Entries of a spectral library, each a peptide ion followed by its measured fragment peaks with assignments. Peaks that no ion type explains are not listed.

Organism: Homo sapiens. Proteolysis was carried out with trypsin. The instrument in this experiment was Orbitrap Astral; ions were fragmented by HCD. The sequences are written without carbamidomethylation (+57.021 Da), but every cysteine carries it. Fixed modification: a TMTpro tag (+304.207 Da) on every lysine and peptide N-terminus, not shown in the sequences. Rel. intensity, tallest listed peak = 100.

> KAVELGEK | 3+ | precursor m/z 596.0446
305.218 25 cleaved tag
451.322 79 y1
454.312 34 b3^2
518.833 100 b4^2
637.385 28 y3
750.479 33 y4
879.519 41 y5
Match confidence: 95%

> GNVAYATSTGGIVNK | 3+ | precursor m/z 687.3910
136.075 69 immonium Y
216.099 5 TGG internal
303.129 6 STGG internal
305.214 10 cleaved tag
451.319 24 y1
476.280 14 b2
547.354 13 a3
565.361 53 y2
575.345 29 b3
646.384 100 b4
647.398 14 y3-NH3
664.431 46 y3
781.450 11 a5
809.444 45 b5
834.539 9 y5
880.484 22 b6
891.559 10 y6
981.532 11 b7
1050.548 5 b8-H2O
1283.660 6 b11
Match confidence: 99%

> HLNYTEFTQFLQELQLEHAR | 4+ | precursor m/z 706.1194
120.081 100 immonium F
136.075 13 immonium Y
175.119 23 y1
221.640 14 b1^2
230.113 26 TQ internal
242.150 13 LQ internal
246.156 13 y2
258.107 14 QE internal
278.182 13 b2^2
335.203 77 b3^2
377.182 19 FTQ internal
383.214 35 y3
416.734 28 b4^2
442.273 63 b1
458.252 41 b5-H2O^2
467.259 15 b5^2
512.257 26 y4
522.774 34 b6-H2O^2
531.778 94 b6^2
555.357 22 b2
605.313 31 b7^2
625.342 32 y5
646.832 56 b8-H2O^2
655.837 19 b8^2
669.399 16 b3
710.862 21 b9-H2O^2
719.863 20 b9^2
753.399 47 y6
832.465 13 b4
866.482 41 y7
995.525 43 y8
1062.555 12 b6
1106.565 16 y9-NH3
1123.584 51 y9
1236.665 19 y10
Match confidence: 99%

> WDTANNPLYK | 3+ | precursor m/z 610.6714
183.149 30 PL-CO internal
211.144 10 PL internal
229.093 9 NN internal
305.214 30 cleaved tag
412.763 11 y4^2
451.320 83 y1
606.319 22 b2
614.383 100 y2
689.361 9 b3-H2O
707.367 28 b3
727.466 13 y3
778.406 24 b4
824.516 15 y4
892.449 21 b5
989.456 10 b6-NH3
1006.488 33 b6
Match confidence: 99%